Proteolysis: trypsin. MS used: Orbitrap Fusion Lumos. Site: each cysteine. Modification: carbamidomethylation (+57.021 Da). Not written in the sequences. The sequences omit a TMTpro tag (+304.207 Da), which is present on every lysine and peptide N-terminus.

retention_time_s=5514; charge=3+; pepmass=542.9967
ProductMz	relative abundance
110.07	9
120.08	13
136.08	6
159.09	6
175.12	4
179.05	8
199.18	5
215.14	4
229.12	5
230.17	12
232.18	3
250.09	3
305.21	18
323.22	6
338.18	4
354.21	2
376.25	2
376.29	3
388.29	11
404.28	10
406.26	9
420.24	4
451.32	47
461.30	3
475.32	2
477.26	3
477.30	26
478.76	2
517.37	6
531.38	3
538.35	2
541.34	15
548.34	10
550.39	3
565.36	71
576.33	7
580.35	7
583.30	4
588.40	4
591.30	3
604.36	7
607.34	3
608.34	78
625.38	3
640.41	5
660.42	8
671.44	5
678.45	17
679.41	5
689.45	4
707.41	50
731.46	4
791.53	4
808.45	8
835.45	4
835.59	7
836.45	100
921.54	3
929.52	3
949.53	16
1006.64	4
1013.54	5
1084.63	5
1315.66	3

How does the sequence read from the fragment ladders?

Precursor record: m/z 542.9967 | charge 3+ | neutral mass 1625.968 Da.

y series | from C-terminus | start H2O + H+ (19.018):
y1 451.32: +432.30 = K(+304.21)
y2 565.36: +114.04 = N
y3 678.45: +113.09 = L/I
y4 791.53: +113.08 = L/I
Subtract the last y ion from the whole peptide (MH+): 835.45 = a gap (residues unknown)

We read the b series from the N-terminus, starting from a proton (1.007):
b1 406.26: +405.25 = T with the terminal +304.21
b2 477.30: +71.04 = A
b3 608.34: +131.04 = M
b4 707.41: +99.07 = V
b5 836.45: +129.04 = E
b6 949.53: +113.08 = L/I
MH+ minus water minus the last b ion: 659.43 = a gap (residues unknown)

Calculated mass 1625.967 Da; matched peptide TAMVELINK. The masses do not tell L from I, so that choice is not read from the ladders.

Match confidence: 0.99
Explained peaks:
internal VE	229.12
whole tag	305.21
b1	406.26
y1	451.32
b2	477.30
y2-NH3	548.34
y2	565.36
a3	580.35
b3	608.34
y3	678.45
a4	679.41
b4	707.41
y4	791.53
a5	808.45
b5	836.45
a6	921.54
b6	949.53